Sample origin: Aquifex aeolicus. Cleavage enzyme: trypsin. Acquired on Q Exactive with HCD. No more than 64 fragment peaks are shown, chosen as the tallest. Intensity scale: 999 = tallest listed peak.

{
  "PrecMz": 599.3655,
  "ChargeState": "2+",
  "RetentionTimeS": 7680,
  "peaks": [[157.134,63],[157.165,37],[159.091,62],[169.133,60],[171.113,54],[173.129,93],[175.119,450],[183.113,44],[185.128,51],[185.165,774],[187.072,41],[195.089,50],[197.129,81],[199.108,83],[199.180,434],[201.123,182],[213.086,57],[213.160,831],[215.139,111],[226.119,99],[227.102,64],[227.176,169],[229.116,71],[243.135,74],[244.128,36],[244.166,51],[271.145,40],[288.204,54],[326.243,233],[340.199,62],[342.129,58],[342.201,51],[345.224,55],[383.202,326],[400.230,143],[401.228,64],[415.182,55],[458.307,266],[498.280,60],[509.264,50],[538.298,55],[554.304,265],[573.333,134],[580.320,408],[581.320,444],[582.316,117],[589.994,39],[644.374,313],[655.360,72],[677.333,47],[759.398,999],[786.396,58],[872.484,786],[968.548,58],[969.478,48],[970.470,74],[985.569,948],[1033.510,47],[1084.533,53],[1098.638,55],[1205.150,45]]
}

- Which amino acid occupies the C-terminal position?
  Arginine (R)

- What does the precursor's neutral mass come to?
  Neutral mass: 1196.716 Da; formula: (m/z − 1.00728) × 2.

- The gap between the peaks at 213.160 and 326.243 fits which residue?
  Gap: 113.083 | Match: leucine or isoleucine (L/I) | Residue mass: 113.084

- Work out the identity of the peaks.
  y1 +R: 175.119
y2 +L: 288.204
y3 +G: 345.224
y4 +I: 458.307
y5 +D: 573.333
y6 +A: 644.374
y7 +D: 759.398
y8 +I: 872.484
y9 +L: 985.569
y10 +L: 1098.638
b2 +VL: 213.160
b3 +L: 326.243
y9-NH3: 968.548
a2: 185.165
int. IG: 171.113
int. DA: 187.072
int. LL-CO: 199.180
int. ID-CO: 201.123
int. LL: 227.176
int. ID: 229.116
int. LID: 342.201
int. IDAD: 415.182

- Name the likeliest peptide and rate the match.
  {"VLLIDADIGLR": "firm, 99%"}

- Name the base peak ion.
  Ion y7 is the peak at m/z 759.398: the last 7 residues (DADIGLR), charge 1+.